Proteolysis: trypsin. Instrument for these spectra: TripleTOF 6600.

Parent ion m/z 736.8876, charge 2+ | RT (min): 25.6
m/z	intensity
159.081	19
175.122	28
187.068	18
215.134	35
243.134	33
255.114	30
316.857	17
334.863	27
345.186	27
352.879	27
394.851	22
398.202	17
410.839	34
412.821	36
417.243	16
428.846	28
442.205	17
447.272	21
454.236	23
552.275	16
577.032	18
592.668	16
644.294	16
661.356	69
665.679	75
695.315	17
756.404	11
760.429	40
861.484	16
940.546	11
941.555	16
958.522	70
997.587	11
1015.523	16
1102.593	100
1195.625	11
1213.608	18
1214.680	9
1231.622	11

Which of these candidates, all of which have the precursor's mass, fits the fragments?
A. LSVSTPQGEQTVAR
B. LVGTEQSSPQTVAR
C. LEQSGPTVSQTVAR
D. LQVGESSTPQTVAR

Answer: C
Matched b and y ions per candidate: 1 for A, 1 for B, 7 for C and 2 for D.

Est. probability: 0.99
What each peak is:
- y(1), 175.12
- b(2), 243.13
- y(6), 661.36
- y(7), 760.43
- y(8), 861.48
- y(9), 958.52
- y(11), 1102.59
- y(12)-NH3, 1213.61